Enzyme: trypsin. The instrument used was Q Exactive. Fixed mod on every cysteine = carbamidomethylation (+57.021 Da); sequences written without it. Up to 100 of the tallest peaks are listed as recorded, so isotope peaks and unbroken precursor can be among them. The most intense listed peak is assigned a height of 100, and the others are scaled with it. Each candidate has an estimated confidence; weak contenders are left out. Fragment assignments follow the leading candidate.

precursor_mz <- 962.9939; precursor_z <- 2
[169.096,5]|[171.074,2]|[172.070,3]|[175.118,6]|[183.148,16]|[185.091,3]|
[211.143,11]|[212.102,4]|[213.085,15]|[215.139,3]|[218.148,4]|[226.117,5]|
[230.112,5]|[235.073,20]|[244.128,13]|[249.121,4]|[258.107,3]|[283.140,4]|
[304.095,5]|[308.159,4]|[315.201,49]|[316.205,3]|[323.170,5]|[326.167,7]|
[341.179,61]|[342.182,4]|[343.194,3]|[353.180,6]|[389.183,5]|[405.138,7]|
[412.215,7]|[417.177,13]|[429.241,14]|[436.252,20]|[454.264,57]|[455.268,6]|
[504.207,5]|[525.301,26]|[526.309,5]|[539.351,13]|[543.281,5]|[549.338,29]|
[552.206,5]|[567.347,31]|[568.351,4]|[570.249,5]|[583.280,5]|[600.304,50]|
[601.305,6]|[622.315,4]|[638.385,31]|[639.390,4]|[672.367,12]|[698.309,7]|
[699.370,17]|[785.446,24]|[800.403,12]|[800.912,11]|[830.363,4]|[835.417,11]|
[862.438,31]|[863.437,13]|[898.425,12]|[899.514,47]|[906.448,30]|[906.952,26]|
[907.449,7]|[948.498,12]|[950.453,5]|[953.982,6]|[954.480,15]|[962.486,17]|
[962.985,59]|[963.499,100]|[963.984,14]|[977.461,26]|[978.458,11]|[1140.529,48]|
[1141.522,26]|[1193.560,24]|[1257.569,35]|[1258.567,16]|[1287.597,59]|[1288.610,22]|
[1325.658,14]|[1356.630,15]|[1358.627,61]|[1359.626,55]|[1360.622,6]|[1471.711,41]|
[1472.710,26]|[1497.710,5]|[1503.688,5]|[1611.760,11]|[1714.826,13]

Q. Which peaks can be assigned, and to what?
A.
169.096	internal PA
172.070	internal GN
183.148	a2
185.091	internal PD-CO
211.143	b2
212.102	internal NP
213.085	internal PD
218.148	y2
244.128	internal DK
283.140	internal NPA
308.159	b3-H2O
315.201	y3
316.205	y3 isotope
326.167	b3
341.179	internal PDK
342.182	internal PDK isotope
412.215	y4-NH3
429.241	y4
436.252	b4-H2O
454.264	b4
455.268	b4 isotope
525.301	internal PDKLA
526.309	internal PDKLA isotope
539.351	a5
543.281	y5
549.338	b5-H2O
567.347	b5
568.351	b5 isotope
583.280	y6-NH3
600.304	y6
601.305	y6 isotope
638.385	b6
639.390	b6 isotope
672.367	internal PDKLAF
699.370	y7
785.446	b7
800.403	y14 2+
800.912	y14 2+ isotope
862.438	y8
863.437	y8 isotope
906.448	y16 2+
906.952	y16 2+ isotope
907.449	y16 2+ 2nd isotope
948.498	b8
953.982	p-H2O 2+
954.480	p-NH3 2+
962.985	p 2+
977.461	y9
978.458	y9 isotope
1140.529	y10
1287.597	y11
1288.610	y11 isotope
1325.658	b11
1358.627	y12
1359.626	y12 isotope
1360.622	y12 2nd isotope
1471.711	y13
1472.710	y13 isotope
1714.826	y15

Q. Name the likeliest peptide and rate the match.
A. IPDKLAFYDYVGNNPAK
Match confidence: confident

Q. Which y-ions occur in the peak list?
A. y2, y3, y4, y5, y6, y7, y8, y9, y10, y11, y12, y13, y14, y15 and y16.